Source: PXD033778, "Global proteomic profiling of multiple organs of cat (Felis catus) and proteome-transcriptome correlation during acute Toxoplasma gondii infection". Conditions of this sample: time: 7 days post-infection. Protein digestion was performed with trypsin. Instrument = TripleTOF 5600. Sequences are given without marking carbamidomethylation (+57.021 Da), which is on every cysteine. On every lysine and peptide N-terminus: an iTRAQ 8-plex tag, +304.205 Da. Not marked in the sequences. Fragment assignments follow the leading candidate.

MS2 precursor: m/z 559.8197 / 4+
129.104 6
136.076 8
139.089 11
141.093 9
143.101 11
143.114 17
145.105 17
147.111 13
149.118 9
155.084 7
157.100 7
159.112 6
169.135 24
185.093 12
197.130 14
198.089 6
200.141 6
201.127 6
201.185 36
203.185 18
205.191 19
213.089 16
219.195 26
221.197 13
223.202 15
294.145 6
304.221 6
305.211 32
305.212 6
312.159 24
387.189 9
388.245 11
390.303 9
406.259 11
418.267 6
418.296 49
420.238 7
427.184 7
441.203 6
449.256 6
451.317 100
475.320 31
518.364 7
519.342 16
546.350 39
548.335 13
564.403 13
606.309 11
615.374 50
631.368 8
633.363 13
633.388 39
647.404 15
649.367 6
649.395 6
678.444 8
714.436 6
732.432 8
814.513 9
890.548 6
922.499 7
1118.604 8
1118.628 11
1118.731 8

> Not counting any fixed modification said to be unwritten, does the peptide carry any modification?
No, none.

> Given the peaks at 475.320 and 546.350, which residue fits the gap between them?
The residue mass of alanine (A) is 71.037, which matches the gap of 71.030.

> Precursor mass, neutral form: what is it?
Neutral mass = 4 × (m/z − 1.00728) = 2235.250 Da.

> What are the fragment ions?
m/z 451.317: y1 +K
m/z 564.403: y2 +I
m/z 678.444: y3 +N
m/z 922.499: y5 +DE
m/z 418.296: b1 +L
m/z 475.320: b2 +G
m/z 546.350: b3 +A
m/z 633.388: b4 +S
m/z 1118.628: b9
m/z 615.374: b4-H2O
m/z 714.436: b5-H2O
m/z 390.303: a1
m/z 518.364: a3
m/z 387.189: int TGID
m/z 427.184: int DPVD
m/z 305.212: whole tag

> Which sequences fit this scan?
LGASVTGIDPVDENIK
Match probability: 99%

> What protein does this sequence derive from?
Ubiquinone biosynthesis O-methyltransferase, mitochondrial (COQ3, A0ABI7WVA4), residues 109 to 124.

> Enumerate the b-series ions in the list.
b1, b2, b3, b4 and b9.